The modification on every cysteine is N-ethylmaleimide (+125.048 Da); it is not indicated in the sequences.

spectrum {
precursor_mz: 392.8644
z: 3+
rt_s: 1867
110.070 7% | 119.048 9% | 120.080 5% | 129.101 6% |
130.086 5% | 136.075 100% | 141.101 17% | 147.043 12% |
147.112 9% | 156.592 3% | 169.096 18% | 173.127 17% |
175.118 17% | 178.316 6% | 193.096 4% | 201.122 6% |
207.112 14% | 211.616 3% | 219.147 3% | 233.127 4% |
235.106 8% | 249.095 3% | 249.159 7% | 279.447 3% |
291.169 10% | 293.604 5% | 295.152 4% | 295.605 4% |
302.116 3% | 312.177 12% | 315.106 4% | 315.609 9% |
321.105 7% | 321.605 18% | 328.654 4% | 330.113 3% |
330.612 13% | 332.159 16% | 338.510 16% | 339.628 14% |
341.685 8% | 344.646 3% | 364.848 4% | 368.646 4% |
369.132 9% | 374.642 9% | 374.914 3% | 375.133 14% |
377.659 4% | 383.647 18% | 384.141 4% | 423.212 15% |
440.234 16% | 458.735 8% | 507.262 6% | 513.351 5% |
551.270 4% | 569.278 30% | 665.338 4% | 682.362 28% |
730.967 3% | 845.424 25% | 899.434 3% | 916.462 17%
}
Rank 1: YPAYLEQHR (prob. 0.99)
Explained intensity: 60%; Bond coverage: 8 of 8; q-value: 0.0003; Measured neutral mass: 1175.571 Da; Stretches of unproven order: none
Matched peaks:
175.118  y_1
312.177  y_2
156.592  y_2++
440.234  y_3
569.278  y_4
682.362  y_5
341.685  y_5++
845.424  y_6
423.212  y_6++
916.462  y_7
458.735  y_7++
507.262  y_8++
338.510  y_8+++
332.159  b_3
295.152  y_2-NH3
551.270  y_4-H2O
665.338  y_5-NH3
899.434  y_7-NH3
233.127  a_2
141.101  int. PA-CO
169.096  int. PA
207.112  int. AY-CO
235.106  int. AY
110.070  imm(H)
136.075  imm(Y)

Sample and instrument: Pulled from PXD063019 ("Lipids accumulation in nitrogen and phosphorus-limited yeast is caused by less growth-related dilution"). Organisms in this study: Yarrowia lipolytica and Rhodotorula toruloides. Recorded for this sample: strain: IFO0880; material: cells; method: label-free data-dependent acquisition, Orbitrap Fusion Lumos. Digestion enzyme: trypsin. Method used for fragmentation: HCD.